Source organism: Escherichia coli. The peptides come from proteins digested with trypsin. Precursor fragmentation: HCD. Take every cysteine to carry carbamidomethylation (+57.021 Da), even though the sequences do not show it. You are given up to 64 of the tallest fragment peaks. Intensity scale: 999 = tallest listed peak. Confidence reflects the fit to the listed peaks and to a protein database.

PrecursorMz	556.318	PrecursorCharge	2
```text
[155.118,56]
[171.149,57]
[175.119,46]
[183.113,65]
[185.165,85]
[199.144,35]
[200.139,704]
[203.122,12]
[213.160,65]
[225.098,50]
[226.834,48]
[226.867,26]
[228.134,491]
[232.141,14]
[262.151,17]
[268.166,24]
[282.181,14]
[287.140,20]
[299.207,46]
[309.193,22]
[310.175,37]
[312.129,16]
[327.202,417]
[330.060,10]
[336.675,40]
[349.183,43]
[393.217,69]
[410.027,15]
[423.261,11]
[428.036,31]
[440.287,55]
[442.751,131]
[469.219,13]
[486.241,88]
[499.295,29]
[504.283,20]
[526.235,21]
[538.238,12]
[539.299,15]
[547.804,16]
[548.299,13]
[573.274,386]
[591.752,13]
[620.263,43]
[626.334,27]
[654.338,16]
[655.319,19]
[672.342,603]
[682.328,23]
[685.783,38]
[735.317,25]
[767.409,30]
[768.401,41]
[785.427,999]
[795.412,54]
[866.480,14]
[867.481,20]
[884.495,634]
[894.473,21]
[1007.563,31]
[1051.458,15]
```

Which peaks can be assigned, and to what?
175.119 y1, 262.151 y2, 349.183 y3, 486.241 y4, 573.274 y5, 287.140 y5(2+), 672.342 y6, 336.675 y6(2+), 785.427 y7, 393.217 y7(2+), 884.495 y8, 442.751 y8(2+), 499.295 y9(2+), 228.134 b2, 327.202 b3, 440.287 b4, 469.219 y4-NH3, 654.338 y6-H2O, 655.319 y6-NH3, 767.409 y7-H2O, 768.401 y7-NH3, 866.480 y8-H2O, 309.193 b3-H2O, 310.175 b3-NH3, 423.261 b4-NH3, 200.139 a2, 299.207 a3, 547.804 parent-NH3(2+), 185.165 internal-LV-CO, 213.160 internal-LV, 225.098 internal-SH, 312.129 internal-SHS

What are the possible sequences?
NLVIVSHSSR (confidence 99%)

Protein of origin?
PEP-dependent dihydroxyacetone kinase, phosphoryl donor subunit DhaM (dhaM, P37349), residues 3 to 12.

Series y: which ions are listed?
y1, y2, y3, y4, y5, y6, y7, y8 and y9.

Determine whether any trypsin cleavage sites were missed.
There are none.